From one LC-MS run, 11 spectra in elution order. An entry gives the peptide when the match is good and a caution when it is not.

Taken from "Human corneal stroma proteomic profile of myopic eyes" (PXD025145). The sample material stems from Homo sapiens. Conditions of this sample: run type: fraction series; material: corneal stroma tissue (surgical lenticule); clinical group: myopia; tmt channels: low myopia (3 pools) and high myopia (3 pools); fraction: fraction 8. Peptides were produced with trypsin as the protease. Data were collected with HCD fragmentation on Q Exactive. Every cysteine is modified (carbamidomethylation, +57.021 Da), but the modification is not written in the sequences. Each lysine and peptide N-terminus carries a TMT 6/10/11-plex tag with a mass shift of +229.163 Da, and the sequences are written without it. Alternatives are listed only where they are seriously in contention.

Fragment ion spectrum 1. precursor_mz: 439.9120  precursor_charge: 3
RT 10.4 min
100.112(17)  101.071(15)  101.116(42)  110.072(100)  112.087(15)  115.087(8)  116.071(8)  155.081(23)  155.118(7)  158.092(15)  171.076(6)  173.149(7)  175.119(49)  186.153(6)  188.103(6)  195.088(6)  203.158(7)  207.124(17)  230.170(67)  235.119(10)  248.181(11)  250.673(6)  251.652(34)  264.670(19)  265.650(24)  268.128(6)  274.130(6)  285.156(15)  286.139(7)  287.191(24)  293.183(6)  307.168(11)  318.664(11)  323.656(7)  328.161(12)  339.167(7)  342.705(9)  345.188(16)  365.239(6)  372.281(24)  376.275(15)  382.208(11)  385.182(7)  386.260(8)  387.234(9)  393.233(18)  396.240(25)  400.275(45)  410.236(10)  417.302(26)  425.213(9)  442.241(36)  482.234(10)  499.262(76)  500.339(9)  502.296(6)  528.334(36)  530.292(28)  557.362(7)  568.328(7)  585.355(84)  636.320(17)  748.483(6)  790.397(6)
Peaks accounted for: 175.12: y1 +R, 345.19: y3 +P[Oxidation]G, 442.24: y4 +P, 499.26: y5 +G, 636.32: y6 +H, 318.66: y6++, 790.40: y8 +GP, 287.19: b1 +G, 400.28: b2 +L, 528.33: b3 +Q, 585.36: b4 +G, 410.24: b6++ +PH, 158.09: y1-NH3, 328.16: y3-NH3, 425.21: y4-NH3, 482.23: y5-NH3, 568.33: b4-NH3, 372.28: a2, 500.34: a3, 557.36: a4, 155.08: int(GP), 171.08: int(P[Oxidation]G), 195.09: int(HG), 207.12: int(PH-CO), 235.12: int(PH), 268.13: int(GPP[Oxidation]), 101.07: imm Q, 110.07: imm H, 112.09: imm R-NH3, 230.17: tag ion
Shortlist:
1. GLQGPHGPP[Oxidation]GR | 75%

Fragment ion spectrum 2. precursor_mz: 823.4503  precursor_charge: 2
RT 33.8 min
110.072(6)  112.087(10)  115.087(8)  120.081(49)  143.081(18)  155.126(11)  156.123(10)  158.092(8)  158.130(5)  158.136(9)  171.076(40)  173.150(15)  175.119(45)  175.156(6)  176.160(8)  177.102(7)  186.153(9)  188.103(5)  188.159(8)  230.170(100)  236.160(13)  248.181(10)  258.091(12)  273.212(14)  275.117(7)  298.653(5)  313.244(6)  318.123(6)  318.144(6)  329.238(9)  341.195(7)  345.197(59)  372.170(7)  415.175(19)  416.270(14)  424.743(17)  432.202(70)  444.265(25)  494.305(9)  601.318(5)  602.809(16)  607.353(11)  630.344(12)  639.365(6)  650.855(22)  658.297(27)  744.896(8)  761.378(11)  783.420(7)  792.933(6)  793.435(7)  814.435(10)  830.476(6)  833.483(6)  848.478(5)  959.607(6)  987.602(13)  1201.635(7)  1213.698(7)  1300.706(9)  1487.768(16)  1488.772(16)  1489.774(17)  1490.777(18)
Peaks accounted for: 175.12: y1 +R, 432.20: y3 +PC, 658.30: y5 +PE, 1201.64: y7 +WK, 601.32: y7++, 1300.71: y8 +V, 650.86: y8++, 345.20: b1 +D, 444.27: b2 +V, 630.34: b3 +W, 987.60: b4 +K, 494.31: b4++, 1213.70: b6 +PE, 607.35: b6++, 158.09: y1-NH3, 318.12: y2-NH3, 415.18: y3-NH3, 416.27: a2, 959.61: a4, 814.44: p-NH3++, 112.09: imm R-NH3, 230.17: tag ion
Shortlist:
1. DVWKPEPCR isolated at M+1 | 99%

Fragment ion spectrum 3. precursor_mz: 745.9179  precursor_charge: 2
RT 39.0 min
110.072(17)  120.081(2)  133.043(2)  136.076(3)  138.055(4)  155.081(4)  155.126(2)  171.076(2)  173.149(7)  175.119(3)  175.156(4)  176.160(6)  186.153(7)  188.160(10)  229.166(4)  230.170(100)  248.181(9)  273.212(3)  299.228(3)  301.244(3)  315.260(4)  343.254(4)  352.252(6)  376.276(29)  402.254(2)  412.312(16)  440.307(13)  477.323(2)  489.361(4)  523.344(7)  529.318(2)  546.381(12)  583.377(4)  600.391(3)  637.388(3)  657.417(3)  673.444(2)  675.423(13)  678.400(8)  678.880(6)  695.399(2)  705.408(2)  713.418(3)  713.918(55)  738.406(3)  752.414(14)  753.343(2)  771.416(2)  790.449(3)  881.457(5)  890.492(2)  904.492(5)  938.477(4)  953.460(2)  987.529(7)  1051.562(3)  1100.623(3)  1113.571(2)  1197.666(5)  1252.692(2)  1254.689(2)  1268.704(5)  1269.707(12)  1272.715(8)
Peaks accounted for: 376.28: y1 +K, 489.36: y2 +L, 546.38: y3 +G, 675.42: y4 +E, 790.45: y5 +D, 904.49: y6 +N, 440.31: b2 +PL, 657.42: y4-H2O, 987.53: y7-CH4SO, 523.34: b3-CH4SO, 637.39: b4-CH4SO, 752.41: b5-CH4SO, 881.46: b6-CH4SO, 938.48: b7-CH4SO, 1051.56: b8-CH4SO, 299.23: a1, 412.31: a2, 713.92: p-CH4SO++, 230.17: tag ion
Shortlist:
1. PLM[Oxidation]NDEGLK | 99%

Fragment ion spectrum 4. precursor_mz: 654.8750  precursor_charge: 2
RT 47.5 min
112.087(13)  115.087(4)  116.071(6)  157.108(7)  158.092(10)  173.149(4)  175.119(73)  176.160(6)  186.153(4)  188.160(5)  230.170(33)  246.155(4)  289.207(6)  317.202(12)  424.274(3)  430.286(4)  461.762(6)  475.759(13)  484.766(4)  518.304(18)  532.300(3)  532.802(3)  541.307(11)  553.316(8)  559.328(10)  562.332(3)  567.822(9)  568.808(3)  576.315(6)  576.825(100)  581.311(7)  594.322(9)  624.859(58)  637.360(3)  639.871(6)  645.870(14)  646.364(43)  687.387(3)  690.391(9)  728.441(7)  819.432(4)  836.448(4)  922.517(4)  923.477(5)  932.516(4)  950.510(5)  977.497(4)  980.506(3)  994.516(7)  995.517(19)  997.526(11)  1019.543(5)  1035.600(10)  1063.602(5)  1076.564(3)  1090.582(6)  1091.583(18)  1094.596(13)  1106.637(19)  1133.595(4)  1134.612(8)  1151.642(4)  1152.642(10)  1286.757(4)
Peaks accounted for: 175.12: y1 +R, 246.16: y2 +A, 728.44: y6, 317.20: b1 +S, 430.29: b2 +L, 581.31: b3 +E[Cation:Na], 950.51: b6 +QLQ, 1063.60: b7 +L, 157.11: y1-H2O, 158.09: y1-NH3, 289.21: a1, 553.32: a3, 922.52: a6, 1035.60: a7, 645.87: p-H2O++, 646.36: p-NH3++, 112.09: imm R-NH3, 230.17: tag ion
Shortlist:
1. SLEQLQLAR with a sodium ion in place of a proton (+21.982 Da); the site is not settled | 90%

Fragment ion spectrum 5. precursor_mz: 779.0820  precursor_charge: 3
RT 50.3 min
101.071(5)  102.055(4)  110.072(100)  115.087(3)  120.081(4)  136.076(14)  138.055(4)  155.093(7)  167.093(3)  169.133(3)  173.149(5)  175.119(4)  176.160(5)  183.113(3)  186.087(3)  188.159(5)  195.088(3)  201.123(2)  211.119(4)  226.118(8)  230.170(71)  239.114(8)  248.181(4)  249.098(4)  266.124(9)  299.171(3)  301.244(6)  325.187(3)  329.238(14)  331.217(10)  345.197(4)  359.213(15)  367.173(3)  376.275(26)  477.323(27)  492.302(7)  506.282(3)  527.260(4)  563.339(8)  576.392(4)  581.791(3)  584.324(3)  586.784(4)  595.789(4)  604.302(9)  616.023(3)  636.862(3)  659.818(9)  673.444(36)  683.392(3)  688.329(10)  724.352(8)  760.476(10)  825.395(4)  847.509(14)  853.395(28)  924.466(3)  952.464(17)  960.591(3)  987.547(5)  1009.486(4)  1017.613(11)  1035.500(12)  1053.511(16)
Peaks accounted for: none made
Shortlist: unknown

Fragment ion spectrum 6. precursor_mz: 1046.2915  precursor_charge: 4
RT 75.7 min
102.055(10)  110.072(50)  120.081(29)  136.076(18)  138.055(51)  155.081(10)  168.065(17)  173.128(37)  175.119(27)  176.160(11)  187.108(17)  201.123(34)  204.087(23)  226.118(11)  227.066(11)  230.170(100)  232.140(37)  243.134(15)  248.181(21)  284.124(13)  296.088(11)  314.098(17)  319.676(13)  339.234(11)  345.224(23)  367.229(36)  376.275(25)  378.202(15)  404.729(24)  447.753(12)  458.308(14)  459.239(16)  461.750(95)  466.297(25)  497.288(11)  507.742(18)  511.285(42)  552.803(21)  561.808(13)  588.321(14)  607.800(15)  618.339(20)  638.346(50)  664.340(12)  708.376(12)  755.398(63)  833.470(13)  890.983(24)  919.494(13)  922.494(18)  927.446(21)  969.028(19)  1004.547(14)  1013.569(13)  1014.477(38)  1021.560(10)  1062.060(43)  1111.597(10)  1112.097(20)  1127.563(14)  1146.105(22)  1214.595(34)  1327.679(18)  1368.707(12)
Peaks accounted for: 175.12: y1 +R, 232.14: y2 +G, 345.22: y3 +I, 458.31: y4 +I, 618.34: y5 +C, 755.40: y6 +H, 378.20: y6++, 927.45: y8 +GD, 1014.48: y9 +S, 507.74: y9++, 1127.56: y10 +L, 1214.60: y11 +S, 607.80: y11++, 1327.68: y12 +I, 664.34: y12++, 367.23: b1 +H, 466.30: b2 +V, 638.35: b4 +GD, 319.68: b4++, 404.73: b6++ +LG, 922.49: b7 +N, 461.75: b7++, 1021.56: b8 +V, 511.29: b8++, 561.81: b9++ +T, 833.47: b12++ +ADK, 890.98: b13++ +D, 919.49: b14++ +G, 969.03: b15++ +V, 1004.55: b16++ +A, 1062.06: b17++ +D, 708.38: b17+++, 1111.60: b18++ +V, 552.80: b9-H2O++, 588.32: b10-H2O++, 1146.11: b19-H2O++, 339.23: a1, 173.13: int(VT-CO), 187.11: int(VS), 201.12: int(VT), 243.13: int(IE), 102.06: imm E, 110.07: imm H, 230.17: tag ion, 1112.10: b18++ 13C
Shortlist:
1. HVGDLGNVTADKDGVADVSIEDSVISLSGDHCIIGR isolated at M+3 | 99%

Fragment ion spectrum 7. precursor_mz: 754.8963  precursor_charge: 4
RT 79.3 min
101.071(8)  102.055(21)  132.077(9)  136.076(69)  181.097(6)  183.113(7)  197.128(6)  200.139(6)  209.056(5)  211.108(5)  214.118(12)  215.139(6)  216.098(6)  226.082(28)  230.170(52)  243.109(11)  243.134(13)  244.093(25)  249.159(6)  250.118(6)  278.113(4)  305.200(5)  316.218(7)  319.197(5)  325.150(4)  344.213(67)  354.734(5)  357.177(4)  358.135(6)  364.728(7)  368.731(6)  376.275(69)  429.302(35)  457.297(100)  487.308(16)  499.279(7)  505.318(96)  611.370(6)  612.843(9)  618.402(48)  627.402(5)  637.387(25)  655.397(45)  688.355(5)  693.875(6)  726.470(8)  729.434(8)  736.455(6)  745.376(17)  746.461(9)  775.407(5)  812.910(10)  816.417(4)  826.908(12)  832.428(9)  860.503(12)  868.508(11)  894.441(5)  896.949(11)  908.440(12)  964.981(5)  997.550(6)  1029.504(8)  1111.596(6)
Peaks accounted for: none made
Shortlist: no peptide assigned

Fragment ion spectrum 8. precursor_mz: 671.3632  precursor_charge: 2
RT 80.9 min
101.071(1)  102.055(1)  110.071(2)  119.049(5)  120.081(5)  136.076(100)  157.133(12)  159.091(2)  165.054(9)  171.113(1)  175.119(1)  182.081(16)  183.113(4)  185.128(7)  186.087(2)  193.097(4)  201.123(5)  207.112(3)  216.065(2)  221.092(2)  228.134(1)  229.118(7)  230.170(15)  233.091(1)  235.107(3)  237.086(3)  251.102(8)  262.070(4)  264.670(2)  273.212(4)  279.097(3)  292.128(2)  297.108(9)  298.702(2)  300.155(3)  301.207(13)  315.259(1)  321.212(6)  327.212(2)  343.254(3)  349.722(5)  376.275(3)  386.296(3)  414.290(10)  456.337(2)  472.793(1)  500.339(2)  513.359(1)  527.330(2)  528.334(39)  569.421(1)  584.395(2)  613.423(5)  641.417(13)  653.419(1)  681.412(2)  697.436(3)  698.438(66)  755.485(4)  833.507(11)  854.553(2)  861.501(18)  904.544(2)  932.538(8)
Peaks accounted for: 182.08: y1 +Y, 297.11: y2 +D, 301.21: b1 +A, 414.29: b2 +L, 528.33: b3 +N, 641.42: b4 +L, 698.44: b5 +G, 861.50: b6 +Y, 932.54: b7 +A, 279.10: y2-H2O, 681.41: b5-NH3, 273.21: a1, 386.30: a2, 500.34: a3, 613.42: a4, 833.51: a6, 904.54: a7, 157.13: int(AL-CO), 171.11: int(LG), 185.13: int(AL), 193.10: int(GY-CO), 201.12: int(LD-CO), 207.11: int(YA-CO), 221.09: int(GY), 228.13: int(LN), 229.12: int(LD), 235.11: int(YA), 292.13: int(GYA), 300.16: int(ALD), 136.08: imm Y, 230.17: tag ion
Shortlist:
1. ALNLGYALDY | 99%

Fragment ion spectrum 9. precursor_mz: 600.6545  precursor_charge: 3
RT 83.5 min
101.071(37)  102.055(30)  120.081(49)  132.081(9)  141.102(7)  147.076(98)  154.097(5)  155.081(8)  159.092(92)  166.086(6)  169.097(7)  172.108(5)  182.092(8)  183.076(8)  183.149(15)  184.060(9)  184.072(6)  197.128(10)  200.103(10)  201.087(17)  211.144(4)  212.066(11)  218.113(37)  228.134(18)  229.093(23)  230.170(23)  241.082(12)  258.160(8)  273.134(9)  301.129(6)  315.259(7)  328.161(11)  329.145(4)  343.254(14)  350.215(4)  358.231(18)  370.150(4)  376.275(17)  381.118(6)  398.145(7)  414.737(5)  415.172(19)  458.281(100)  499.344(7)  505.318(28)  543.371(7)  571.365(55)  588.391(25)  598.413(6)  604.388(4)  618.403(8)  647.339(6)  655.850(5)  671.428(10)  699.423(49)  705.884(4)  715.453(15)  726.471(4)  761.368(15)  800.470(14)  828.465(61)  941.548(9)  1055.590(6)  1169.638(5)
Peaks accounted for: 147.08: y1 +Q, 218.11: y2 +A, 343.25: b1 +L, 458.28: b2 +D, 571.37: b3 +L, 699.42: b4 +Q, 828.47: b5 +E, 941.55: b6 +I, 1055.59: b7 +N, 1169.64: b8 +N, 200.10: y2-H2O, 201.09: y2-NH3, 328.16: y3-H2O, 329.15: y3-NH3, 315.26: a1, 543.37: a3, 671.43: a4, 800.47: a5, 228.13: int(IN), 229.09: int(NN), 273.13: int(NW-CO), 301.13: int(NW), 415.17: int(NNW), 101.07: imm Q, 102.06: imm E, 159.09: imm W, 230.17: tag ion
Shortlist:
1. LDLQEINNWVQAQ | 99%

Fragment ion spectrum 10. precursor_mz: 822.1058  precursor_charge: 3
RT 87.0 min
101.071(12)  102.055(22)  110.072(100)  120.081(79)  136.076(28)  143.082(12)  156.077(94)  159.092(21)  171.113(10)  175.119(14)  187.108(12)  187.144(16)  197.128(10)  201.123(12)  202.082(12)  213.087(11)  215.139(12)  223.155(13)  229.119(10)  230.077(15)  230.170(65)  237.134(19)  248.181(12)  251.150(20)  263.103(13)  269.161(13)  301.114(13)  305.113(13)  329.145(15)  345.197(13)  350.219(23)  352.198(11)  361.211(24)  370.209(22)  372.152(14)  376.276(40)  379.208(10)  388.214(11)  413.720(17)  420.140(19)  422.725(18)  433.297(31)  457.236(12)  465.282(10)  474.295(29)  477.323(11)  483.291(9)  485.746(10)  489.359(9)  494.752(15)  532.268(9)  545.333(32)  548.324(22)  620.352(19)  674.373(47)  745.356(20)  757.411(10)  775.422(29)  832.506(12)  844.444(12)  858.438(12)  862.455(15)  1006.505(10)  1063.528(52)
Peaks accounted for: 156.08: y1 +H, 269.16: y2 +L, 370.21: y3 +T, 483.29: y4 +I, 620.35: y5 +H, 832.51: y7 +IV, 361.21: b1 +M, 474.30: b2 +I, 545.33: b3 +A, 674.37: b4 +E, 775.42: b5 +T, 862.46: b6 +S, 1006.51: b8 +SG, 1063.53: b9 +G, 251.15: y2-H2O, 352.20: y3-H2O, 465.28: y4-H2O, 757.41: b5-H2O, 844.44: b6-H2O, 143.08: int(AA), 171.11: int(VA), 187.14: int(IT-CO), 197.13: int(IT-H2O), 202.08: int(SGG), 215.14: int(IT), 230.08: int(ND), 237.13: int(VH), 301.11: int(AND), 329.15: int(NDV), 350.22: int(IVH), 372.15: int(AAND), 102.06: imm E, 110.07: imm H, 230.17: tag ion
Shortlist:
1. MIAETSSGGVAANDVIVHITLH | 99%

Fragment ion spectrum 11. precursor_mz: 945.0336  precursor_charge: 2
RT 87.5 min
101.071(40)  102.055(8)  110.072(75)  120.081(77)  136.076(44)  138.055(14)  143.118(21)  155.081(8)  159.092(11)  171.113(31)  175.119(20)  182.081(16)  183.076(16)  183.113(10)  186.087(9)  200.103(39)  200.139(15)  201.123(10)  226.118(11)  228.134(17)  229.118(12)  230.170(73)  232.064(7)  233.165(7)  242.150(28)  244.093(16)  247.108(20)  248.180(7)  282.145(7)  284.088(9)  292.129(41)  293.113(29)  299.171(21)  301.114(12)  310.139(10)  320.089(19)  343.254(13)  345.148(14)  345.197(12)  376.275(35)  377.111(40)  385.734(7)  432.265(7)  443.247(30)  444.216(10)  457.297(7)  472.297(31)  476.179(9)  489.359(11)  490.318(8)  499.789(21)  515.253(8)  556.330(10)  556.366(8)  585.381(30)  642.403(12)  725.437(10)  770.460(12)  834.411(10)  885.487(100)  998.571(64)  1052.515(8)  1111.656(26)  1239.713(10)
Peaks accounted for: 182.08: y1 +Y, 310.14: y2 +Q, 343.25: b1 +L, 472.30: b2 +E, 585.38: b3 +I, 642.40: b4 +G, 770.46: b5 +Q, 885.49: b6 +D, 998.57: b7 +L, 1111.66: b8 +I, 1239.71: b9 +Q, 292.13: y2-H2O, 293.11: y2-NH3, 242.15: int(AVA), 299.17: int(IGQ), 301.11: int(GQD), 101.07: imm Q, 102.06: imm E, 136.08: imm Y, 230.17: tag ion
Shortlist:
1. LEIGQDLIQVAVAQY | 99%